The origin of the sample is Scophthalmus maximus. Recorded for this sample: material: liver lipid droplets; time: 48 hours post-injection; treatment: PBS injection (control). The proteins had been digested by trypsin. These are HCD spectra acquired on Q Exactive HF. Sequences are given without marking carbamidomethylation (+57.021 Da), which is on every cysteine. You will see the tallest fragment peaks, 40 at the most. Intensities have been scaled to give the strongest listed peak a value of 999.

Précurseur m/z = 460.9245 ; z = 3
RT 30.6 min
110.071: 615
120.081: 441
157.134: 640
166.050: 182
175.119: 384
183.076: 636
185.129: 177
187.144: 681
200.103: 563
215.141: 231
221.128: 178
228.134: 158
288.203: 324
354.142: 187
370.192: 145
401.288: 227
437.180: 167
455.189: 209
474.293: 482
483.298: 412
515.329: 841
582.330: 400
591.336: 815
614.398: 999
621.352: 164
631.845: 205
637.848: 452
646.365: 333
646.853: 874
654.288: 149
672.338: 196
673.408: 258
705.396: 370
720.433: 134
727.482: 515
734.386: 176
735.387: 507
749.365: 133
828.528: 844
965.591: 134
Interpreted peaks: immonium H at 110.071; y1 at 175.119; b2-NH3 at 183.076; int(TI-CO) at 187.144; b2 at 200.103; int(TI) at 215.141; int(NL) at 228.134; y2 at 288.203; int(SEH) at 354.142; y3 at 401.288; int(SEHT) at 455.189; y8-H2O++ at 474.293; y8++ at 483.298; y4 at 515.329; y10-H2O++ at 582.330; y10++ at 591.336; y5 at 614.398; y11-H2O++ at 646.365; y11-NH3++ at 646.853; b6 at 654.288; y6 at 727.482; b7-H2O at 749.365; y7 at 828.528; y8 at 965.591
Top candidate: AQSEHTIVNLLR
Confidence in the match: 0.99
Alternatives: -
Calculated monoisotopic mass: 1379.7521 Da
Error: -0.3 ppm
Explained intensity: 72%
Backbone bonds with an ion: 9 of 11
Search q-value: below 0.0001
Neutral mass: 1379.752 Da
Order taken from the database: A1-Q2, S3-E4